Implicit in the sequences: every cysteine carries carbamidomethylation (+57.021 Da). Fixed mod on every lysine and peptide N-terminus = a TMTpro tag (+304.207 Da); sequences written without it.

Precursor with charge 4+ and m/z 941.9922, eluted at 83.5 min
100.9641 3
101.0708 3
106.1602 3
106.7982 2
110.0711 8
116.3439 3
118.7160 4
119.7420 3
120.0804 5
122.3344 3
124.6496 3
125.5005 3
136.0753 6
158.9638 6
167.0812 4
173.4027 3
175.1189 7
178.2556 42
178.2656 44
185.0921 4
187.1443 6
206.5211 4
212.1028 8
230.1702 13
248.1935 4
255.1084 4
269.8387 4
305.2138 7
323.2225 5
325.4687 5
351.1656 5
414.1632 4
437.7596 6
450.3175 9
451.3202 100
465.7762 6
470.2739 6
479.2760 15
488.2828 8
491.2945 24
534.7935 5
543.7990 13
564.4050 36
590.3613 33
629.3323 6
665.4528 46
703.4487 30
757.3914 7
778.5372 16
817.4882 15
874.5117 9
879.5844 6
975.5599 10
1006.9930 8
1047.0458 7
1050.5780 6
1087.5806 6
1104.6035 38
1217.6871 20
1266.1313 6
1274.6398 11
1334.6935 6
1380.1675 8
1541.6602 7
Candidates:
- WVLNGTELPNSEEYRYGVSGSDQTLTIK - 90%
Mass error: -4.2 ppm; Share of listed intensity explained: 58%; Backbone bonds with an ion: 14 of 27; From protein: Titin (Ttn, A2ASS6); Position in protein: 34859-34886; Protein's organism: Mus musculus; Observed mass: 3763.940 Da
Annotated peaks: 451.32 y1; 665.45 y3; 1104.60 b7; 564.41 y2; 590.36 b2; 703.45 b3; 491.29 b1; 1217.69 b8; 778.54 y4; 817.49 b4; 1274.64 y20(2+); 975.56 b6; 874.51 b5; 212.10 int PN; 1047.05 b15(2+); 305.21 whole tag; 136.08 Imm-Y; 879.58 y5; 1266.13 y20-NH3(2+); 1087.58 b7-NH3; 101.07 Imm-Q

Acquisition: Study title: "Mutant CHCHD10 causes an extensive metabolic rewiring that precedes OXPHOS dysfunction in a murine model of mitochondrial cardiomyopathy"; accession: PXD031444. Species: Mus musculus. Recorded for this sample: material: heart. The peptides come from proteins digested with trypsin. Precursors were fragmented using HCD; instrument: Orbitrap Fusion Lumos.